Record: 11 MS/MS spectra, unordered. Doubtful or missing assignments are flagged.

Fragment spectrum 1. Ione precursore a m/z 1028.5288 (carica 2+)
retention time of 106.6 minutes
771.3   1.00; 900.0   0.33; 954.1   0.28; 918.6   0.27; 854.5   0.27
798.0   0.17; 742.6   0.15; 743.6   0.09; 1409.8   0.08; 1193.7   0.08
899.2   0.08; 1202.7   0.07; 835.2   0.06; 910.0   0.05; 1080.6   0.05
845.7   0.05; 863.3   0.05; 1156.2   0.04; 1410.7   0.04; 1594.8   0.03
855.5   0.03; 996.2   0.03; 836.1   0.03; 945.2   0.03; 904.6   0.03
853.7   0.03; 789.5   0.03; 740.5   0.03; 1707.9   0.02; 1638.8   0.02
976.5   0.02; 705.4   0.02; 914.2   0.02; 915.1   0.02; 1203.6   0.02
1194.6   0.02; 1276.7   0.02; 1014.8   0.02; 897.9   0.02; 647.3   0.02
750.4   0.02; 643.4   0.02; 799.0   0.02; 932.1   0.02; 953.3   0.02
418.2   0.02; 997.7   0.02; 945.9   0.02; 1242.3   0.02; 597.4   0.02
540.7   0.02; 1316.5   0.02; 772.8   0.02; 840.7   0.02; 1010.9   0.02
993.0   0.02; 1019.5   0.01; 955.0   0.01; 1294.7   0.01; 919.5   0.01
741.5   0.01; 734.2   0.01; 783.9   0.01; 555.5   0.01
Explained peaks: 647.3 is y6 | 863.3 is y8 | 976.5 is y9 | 1202.7 is y11 | 1638.8 is y15 | 740.5 is b4 | 854.5 is b5 | 1080.6 is b7 | 1193.7 is b8 | 1294.7 is b9 | 1409.8 is b10 | 705.4 is b10^2+ | 1594.8 is b12 | 798.0 is b12^2+ | 1707.9 is b13 | 918.6 is b14^2+ | 954.1 is b15^2+ | 1276.7 is b9-H2O | 741.5 is b4 isotope | 855.5 is b5 isotope | 1194.6 is b8 isotope | 1203.6 is y11 isotope | 1410.7 is b10 isotope
Sequence: [+304.2071]-IHNANPELTDGQIQAM - near certain
Formula: C81[13C]7H143N23[15N]2O29S | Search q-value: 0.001 | Source protein: Acetyl-CoA carboxylase 1 (ACACA, Q13085) | Residues: 2232-2247

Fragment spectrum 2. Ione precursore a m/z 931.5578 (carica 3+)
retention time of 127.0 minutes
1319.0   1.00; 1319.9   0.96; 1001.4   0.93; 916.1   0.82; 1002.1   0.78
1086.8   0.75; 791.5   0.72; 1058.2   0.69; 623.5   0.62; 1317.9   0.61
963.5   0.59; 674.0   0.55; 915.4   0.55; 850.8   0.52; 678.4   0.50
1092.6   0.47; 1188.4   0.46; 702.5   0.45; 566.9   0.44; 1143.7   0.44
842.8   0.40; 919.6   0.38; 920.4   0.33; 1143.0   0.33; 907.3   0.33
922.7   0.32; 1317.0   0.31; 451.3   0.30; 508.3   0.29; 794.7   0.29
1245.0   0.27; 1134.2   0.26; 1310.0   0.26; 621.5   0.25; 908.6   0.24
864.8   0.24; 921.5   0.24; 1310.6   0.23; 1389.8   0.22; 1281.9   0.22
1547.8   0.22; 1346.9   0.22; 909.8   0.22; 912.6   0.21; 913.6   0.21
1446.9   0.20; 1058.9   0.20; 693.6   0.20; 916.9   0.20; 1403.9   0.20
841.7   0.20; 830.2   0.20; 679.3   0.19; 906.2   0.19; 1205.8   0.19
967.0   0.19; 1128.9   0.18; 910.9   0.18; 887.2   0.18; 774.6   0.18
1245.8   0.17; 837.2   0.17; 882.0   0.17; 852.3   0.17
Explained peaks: none
Sequence: no reliable match

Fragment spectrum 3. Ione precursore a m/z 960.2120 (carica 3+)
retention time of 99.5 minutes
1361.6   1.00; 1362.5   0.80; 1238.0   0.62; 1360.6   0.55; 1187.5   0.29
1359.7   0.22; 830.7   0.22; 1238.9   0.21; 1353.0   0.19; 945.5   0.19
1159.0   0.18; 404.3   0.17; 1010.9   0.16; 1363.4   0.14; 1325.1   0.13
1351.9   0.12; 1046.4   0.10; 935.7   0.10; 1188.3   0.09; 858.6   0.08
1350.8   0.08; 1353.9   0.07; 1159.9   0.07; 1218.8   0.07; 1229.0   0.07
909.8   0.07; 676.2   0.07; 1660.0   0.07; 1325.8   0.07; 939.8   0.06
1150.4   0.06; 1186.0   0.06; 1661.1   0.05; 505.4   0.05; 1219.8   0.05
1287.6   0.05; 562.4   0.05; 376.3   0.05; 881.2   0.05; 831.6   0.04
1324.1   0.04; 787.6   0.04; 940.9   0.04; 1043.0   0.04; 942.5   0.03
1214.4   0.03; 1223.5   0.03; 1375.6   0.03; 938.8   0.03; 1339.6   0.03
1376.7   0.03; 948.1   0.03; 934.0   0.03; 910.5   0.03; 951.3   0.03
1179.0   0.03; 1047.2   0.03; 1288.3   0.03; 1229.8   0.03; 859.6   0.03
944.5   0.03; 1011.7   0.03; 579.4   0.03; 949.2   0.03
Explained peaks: 579.4 is y3 | 1350.8 is y10 | 1660.0 is y13 | 830.7 is y13^2+ | 909.8 is y15^2+ | 1010.9 is y17^2+ | 1046.4 is y18^2+ | 1159.0 is y20^2+ | 1187.5 is y21^2+ | 1238.0 is y22^2+ | 404.3 is b1 | 505.4 is b2 | 787.6 is b5 | 858.6 is b6 | 1218.8 is b10 | 1186.0 is b21^2+ | 1214.4 is b22^2+ | 945.5 is y7-NH3 | 376.3 is a1 | 859.6 is b6 isotope | 1219.8 is b10 isotope | 1661.1 is y13 isotope
Sequence: [+304.2071]-VTGPQATTGTPLVTMRPASQAGK[+304.2071] picked at isotope +1 - toss-up; alternatively [+304.2071]-VTGPQ[+0.9840]ATTGTPLVTMRPASQAGK[+304.2071] - long shot; alternatively [+304.2071]-VTGPQATTGTPLVTMRPASQ[+0.9840]AGK[+304.2071] - long shot

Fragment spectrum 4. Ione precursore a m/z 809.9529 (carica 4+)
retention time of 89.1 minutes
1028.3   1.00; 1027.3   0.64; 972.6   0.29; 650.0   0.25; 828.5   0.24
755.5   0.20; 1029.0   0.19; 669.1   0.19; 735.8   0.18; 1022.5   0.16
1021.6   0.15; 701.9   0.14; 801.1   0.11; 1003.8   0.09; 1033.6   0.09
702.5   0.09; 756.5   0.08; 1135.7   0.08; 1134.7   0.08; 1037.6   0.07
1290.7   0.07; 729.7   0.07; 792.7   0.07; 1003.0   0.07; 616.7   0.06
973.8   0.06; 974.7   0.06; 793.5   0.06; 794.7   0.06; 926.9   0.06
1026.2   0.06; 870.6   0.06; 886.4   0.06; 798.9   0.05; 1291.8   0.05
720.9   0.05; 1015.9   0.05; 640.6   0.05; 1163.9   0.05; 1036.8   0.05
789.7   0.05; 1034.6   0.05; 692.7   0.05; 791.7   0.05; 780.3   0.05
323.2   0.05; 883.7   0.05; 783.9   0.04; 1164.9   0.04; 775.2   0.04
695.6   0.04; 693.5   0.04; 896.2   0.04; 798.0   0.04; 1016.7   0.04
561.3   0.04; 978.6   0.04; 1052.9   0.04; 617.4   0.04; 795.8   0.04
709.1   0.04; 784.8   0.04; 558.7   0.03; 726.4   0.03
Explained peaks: 1037.6 is y6 | 1036.8 is b7 | 1135.7 is b8 | 650.0 is b9^2+ | 978.6 is b14^2+ | 1022.5 is b15^2+
Sequence: [+304.2071]-GVYAPEDVYRFRPTSVGESRTLK[+304.2071] picked at isotope +1 - likely

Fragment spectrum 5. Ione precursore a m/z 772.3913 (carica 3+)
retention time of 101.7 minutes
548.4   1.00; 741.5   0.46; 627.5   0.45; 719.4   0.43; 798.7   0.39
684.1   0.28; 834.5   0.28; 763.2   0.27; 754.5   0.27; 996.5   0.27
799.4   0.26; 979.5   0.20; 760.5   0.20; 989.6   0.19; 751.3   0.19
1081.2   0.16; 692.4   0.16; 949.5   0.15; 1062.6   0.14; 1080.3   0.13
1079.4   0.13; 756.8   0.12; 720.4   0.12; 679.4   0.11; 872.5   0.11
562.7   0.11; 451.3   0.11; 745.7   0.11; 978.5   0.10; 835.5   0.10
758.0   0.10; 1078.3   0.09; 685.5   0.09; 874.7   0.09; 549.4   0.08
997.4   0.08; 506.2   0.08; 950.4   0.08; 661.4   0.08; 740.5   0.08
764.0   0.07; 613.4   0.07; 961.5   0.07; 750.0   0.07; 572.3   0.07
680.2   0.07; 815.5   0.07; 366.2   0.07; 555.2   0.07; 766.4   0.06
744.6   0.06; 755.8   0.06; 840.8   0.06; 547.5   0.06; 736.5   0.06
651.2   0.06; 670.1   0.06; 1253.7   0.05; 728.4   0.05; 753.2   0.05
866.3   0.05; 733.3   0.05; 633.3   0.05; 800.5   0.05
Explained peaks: 572.3 is y5 | 719.4 is y6 | 834.5 is y7 | 949.5 is y8 | 1062.6 is y9 | 562.7 is b6^2+ | 1253.7 is b7 | 627.5 is b7^2+ | 684.1 is b8^2+ | 741.5 is b9^2+ | 798.7 is b10^2+ | 872.5 is b11^2+ | 736.5 is b3-NH3 | 720.4 is y6 isotope | 835.5 is y7 isotope | 950.4 is y8 isotope
Sequence: [+304.2071]-RYEEELEIN[+0.9840]DFPQTAR - near certain
Formula: C95[13C]7H156N24[15N]2O35 | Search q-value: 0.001 | Source protein: Probable ATP-dependent RNA helicase DDX46 (DDX46, Q7L014) | Residues: 931-946

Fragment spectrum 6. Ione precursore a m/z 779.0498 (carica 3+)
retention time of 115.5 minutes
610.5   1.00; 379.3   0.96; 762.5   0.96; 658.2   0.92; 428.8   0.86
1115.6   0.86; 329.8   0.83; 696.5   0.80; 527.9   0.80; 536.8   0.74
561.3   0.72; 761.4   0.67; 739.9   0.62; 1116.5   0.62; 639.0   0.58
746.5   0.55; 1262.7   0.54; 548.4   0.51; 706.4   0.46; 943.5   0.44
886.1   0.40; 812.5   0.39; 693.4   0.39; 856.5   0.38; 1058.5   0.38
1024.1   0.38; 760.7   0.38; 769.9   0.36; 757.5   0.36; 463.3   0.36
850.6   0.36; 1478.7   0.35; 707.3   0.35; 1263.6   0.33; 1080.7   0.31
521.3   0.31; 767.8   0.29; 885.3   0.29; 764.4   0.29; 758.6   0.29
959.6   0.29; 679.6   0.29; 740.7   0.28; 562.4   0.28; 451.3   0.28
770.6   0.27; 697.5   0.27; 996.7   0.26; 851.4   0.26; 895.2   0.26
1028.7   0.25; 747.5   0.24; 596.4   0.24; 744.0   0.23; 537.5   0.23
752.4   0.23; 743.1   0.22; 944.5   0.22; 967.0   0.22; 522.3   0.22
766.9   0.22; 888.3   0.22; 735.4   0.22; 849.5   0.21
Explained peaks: 693.4 is y5 | 943.5 is y7 | 1058.5 is y8 | 1115.6 is y9 | 1262.7 is y10 | 1478.7 is y12 | 521.3 is b2 | 329.8 is b3^2+ | 757.5 is b4 | 379.3 is b4^2+ | 536.8 is b7^2+ | 610.5 is b8^2+ | 639.0 is b9^2+ | 895.2 is b13^2+ | 959.6 is b14^2+ | 1024.1 is b15^2+ | 1080.7 is b16^2+ | 886.1 is b13-H2O^2+ | 428.8 is b5^2+ or y6^2+ | 696.5 is y11^2+ or b10^2+ | 739.9 is y12^2+ or b11^2+ | 856.5 is y6 or b5 | 944.5 is y7 isotope | 1116.5 is y9 isotope | 1263.6 is y10 isotope
Sequence: [+304.2071]-SEHVVSEFGDSYFEELR picked at isotope +1 - near certain
Formula: C98[13C]7H153N23[15N]2O35 | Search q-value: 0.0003 | Source protein: Rho guanine nucleotide exchange factor 25 (ARHGEF25, Q86VW2) | Residues: 259-275

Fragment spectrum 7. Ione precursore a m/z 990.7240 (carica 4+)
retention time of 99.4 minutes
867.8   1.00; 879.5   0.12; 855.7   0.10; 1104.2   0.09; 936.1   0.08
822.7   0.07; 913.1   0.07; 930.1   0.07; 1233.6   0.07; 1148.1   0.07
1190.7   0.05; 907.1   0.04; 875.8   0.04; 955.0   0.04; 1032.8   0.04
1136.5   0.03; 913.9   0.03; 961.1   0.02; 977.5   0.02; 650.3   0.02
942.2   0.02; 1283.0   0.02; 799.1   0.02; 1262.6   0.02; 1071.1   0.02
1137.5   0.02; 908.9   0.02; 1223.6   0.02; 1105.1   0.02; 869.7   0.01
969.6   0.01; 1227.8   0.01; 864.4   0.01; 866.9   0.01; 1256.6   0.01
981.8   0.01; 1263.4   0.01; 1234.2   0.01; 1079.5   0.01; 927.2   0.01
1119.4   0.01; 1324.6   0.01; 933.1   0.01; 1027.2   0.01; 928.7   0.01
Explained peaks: 650.3 is y5 | 1136.5 is y10 | 855.7 is b20^3+ | 879.5 is b21^3+ | 1104.2 is b28^3+ | 1137.5 is y10 isotope
Sequence: [+304.2071]-FQQHSANPPHEFQPVESEAVATSGNTDVMQESR picked at isotope +1 - long shot; alternatively [+304.2071]-FQQHSAN[+0.9840]PPHEFQPVESEAVATSGNTDVMQESR - long shot; alternatively [+304.2071]-FQQHSANPPHEFQ[+0.9840]PVESEAVATSGNTDVMQESR - long shot; alternatively [+304.2071]-FQQ[+0.9840]HSANPPHEFQPVESEAVATSGNTDVMQESR - long shot

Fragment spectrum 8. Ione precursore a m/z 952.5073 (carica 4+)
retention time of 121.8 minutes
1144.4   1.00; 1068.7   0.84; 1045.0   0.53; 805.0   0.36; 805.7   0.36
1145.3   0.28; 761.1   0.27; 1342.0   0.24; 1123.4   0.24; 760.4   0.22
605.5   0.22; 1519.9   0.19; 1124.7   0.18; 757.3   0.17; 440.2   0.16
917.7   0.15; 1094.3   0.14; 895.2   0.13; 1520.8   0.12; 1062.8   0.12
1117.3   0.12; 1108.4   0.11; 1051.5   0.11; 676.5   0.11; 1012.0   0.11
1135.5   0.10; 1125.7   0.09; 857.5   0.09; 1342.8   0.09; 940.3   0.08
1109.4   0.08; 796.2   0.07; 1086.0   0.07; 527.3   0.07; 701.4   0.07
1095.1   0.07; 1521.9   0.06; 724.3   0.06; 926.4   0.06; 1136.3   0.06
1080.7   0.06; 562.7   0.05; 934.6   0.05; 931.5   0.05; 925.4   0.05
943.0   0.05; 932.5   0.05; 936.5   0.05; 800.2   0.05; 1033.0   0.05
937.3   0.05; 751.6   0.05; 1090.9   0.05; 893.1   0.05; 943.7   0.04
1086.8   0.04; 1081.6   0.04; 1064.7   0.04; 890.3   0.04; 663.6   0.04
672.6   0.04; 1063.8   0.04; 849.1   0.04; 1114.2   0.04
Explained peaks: 440.2 is y4 | 527.3 is y5 | 926.4 is y9 | 1124.7 is y11 | 1519.9 is y15 | 672.6 is b10^2+ | 805.0 is b13^2+ | 917.7 is b15^2+ | 1144.4 is b20^2+ | 1342.0 is b24^2+ | 760.4 is y15^2+ or b12-H2O^2+ | 1051.5 is y21^2+ or b18^2+ | 1135.5 is y23^2+ or b20-H2O^2+ | 1125.7 is y11 isotope | 1520.8 is y15 isotope
Sequence: [+304.2071]-VSGEEELHTGPPAPQGPLSVPQGLPTQSLASPPAR picked at isotope +1 - toss-up; alternatively [+304.2071]-VSGEEELHTGPPAPQ[+0.9840]GPLSVPQGLPTQSLASPPAR - long shot; alternatively [+304.2071]-VSGEEELHTGPPAPQGPLSVPQ[+0.9840]GLPTQSLASPPAR - long shot

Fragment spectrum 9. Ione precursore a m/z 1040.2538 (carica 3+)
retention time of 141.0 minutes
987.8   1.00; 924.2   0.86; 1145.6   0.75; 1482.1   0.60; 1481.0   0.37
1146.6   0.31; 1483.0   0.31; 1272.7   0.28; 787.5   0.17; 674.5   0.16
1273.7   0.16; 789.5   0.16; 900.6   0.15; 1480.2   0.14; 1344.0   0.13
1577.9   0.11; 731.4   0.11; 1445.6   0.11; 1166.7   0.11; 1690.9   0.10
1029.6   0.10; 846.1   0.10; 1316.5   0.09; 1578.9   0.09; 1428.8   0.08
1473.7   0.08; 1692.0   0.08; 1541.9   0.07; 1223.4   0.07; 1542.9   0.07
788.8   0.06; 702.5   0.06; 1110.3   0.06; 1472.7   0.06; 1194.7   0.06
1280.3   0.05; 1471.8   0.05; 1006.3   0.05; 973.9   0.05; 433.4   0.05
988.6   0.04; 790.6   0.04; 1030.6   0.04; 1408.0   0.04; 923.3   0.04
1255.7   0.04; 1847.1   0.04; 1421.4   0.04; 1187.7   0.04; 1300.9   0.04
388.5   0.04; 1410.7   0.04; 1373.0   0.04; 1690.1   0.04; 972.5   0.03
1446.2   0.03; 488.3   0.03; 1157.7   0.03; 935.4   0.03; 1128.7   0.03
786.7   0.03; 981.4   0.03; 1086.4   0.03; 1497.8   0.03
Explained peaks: 1272.7 is y8 | 923.3 is y13^2+ | 1194.7 is y18^2+ | 731.4 is b4 | 1847.1 is b14 | 924.2 is b14^2+ | 1472.7 is b21^2+ | 1255.7 is y8-NH3 | 1273.7 is y8 isotope
Sequence: [+304.2071]-LQGQMPALMRVGIFQSFQ[+0.9840]K[+304.2071]SSR - toss-up; alternatively [+304.2071]-LQGQMPALMRVGIFQ[+0.9840]SFQK[+304.2071]SSR - long shot

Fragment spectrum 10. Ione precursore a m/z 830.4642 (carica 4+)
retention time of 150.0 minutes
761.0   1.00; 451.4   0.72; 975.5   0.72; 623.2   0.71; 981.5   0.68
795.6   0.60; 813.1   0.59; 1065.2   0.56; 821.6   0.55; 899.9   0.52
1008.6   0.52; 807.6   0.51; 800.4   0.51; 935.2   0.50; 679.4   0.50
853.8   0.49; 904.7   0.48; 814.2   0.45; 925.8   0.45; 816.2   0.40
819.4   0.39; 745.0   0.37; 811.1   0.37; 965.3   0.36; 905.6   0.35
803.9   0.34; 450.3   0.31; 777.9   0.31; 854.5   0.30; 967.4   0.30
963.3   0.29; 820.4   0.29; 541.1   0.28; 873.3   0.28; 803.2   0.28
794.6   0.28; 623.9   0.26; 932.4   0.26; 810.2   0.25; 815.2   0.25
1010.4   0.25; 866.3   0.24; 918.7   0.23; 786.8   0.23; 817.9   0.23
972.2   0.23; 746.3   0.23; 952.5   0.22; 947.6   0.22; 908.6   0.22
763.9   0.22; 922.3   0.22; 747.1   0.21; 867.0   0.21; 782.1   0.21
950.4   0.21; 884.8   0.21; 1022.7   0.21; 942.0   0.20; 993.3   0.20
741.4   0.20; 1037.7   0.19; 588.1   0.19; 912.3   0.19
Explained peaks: 451.4 is y1 | 899.9 is y13^2+ | 981.5 is y14^2+ | 853.8 is b11^2+ | 1008.6 is b14^2+ | 1065.2 is b15^2+
Sequence: [+304.2071]-FPQYLQYLYQ[+0.9840]GPIVLNPWDQVK[+304.2071] - toss-up; alternatively [+304.2071]-FPQYLQYLYQGPIVLNPWDQVK[+304.2071] picked at isotope +1 - long shot; alternatively [+304.2071]-FPQYLQYLYQGPIVLNPWDQ[+0.9840]VK[+304.2071] - long shot

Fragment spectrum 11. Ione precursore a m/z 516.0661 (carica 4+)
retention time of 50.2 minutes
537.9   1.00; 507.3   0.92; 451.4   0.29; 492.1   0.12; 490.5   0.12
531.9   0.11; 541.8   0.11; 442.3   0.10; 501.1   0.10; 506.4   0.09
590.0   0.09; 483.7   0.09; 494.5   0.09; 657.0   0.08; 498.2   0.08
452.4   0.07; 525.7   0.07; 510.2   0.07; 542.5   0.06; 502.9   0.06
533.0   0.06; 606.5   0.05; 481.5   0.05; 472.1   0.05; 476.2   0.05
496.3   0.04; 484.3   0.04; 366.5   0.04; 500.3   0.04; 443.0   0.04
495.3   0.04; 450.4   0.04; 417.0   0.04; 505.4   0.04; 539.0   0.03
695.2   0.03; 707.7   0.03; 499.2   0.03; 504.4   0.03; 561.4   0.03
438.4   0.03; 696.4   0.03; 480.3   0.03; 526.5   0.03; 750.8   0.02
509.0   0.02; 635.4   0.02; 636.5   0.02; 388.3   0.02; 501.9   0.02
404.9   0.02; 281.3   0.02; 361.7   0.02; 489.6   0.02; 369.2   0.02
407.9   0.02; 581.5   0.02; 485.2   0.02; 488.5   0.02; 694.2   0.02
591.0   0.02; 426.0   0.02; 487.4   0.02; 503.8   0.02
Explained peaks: 451.4 is y1 | 442.3 is y2^2+ | 506.4 is y3^2+ | 541.8 is y4^2+ | 657.0 is y6^2+ | 501.1 is y8^3+ | 561.4 is b2 | 490.5 is b6^2+ | 590.0 is b8^2+ | 537.9 is b9^3+ | 452.4 is y1 isotope
Sequence: K[+304.2071]QSTTEAQK[+304.2071]K[+304.2071] - likely; alternatively [+304.2071]-KQSTTEAQK[+304.2071]K[+304.2071] - long shot
Localization is not certain.
Source protein: Nuclear mitotic apparatus protein 1 (NUMA1, Q14980) | Residues: 2024-2033

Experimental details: Material from Homo sapiens was analysed. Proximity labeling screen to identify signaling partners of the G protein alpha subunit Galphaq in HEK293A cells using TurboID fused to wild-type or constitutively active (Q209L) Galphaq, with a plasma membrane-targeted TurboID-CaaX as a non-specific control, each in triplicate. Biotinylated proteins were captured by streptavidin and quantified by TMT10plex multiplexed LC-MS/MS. Enzyme: trypsin. Run on Orbitrap Fusion, fragmented with CID. Low-resolution MS/MS; allow 0.5 m/z on fragment masses.